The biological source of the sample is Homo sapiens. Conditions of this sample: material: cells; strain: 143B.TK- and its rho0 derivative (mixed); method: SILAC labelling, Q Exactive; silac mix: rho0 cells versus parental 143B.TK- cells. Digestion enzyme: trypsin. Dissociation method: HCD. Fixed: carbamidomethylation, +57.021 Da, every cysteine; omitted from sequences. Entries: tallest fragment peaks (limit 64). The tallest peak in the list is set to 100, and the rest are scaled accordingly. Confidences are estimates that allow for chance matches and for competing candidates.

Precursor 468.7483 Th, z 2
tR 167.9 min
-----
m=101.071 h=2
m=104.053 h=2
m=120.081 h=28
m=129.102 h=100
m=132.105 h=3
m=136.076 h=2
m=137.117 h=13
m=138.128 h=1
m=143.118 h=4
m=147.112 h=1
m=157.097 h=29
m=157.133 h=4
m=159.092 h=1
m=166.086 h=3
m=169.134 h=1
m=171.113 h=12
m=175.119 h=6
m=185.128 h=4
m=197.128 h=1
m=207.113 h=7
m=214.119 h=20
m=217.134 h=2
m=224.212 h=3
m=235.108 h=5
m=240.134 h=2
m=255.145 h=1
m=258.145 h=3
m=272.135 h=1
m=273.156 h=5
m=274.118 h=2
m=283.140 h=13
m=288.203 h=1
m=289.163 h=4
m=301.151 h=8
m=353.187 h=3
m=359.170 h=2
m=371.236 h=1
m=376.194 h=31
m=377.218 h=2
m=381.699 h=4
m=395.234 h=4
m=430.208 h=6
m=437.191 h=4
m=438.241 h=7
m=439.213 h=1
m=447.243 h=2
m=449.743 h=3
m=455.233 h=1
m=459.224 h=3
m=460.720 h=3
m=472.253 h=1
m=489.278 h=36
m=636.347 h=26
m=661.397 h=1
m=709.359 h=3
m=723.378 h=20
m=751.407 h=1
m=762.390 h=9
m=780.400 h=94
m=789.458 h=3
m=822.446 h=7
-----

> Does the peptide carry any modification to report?
Yes, the peptide bears carbamylation on the N-terminus.

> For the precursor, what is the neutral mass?
From (m/z − 1.00728) × 2 we get 935.482 Da.

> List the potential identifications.
[+43.0058]-IGSFLSNR
Confidence in the match: 0.99
Close rivals: none

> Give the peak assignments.
| m/z | ion |
|---|---|
| 129.102 | a1 |
| 780.400 | y7 |
| 489.278 | y4 |
| 376.194 | y3 |
| 157.097 | b1 |
| 120.081 | immonium F |
| 636.347 | y5 |
| 214.119 | b2 |
| 723.378 | y6 |
| 283.140 | b3-H2O |
| 301.151 | b3 |
| 207.113 | internal SF-CO |
| 175.119 | y1 |
| 430.208 | b4-H2O |
| 235.108 | internal SF |
| 273.156 | a3 |
| 289.163 | y2 |
| 381.699 | y7-H2O^2 |
| 353.187 | y6-H2O^2 |
| 359.170 | y3-NH3 |
| 272.135 | y2-NH3 |
| 472.253 | y4-NH3 |

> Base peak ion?
m/z 129.102: a1, the first residue (I), charge 1+, minus CO.

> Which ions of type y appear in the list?
y1, y2, y3, y4, y5, y6 and y7.

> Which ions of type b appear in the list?
b1, b2 and b3.

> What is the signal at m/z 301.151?
The peak at m/z 301.151 comes from b3, that is, the first 3 residues (IGS), charge 1+.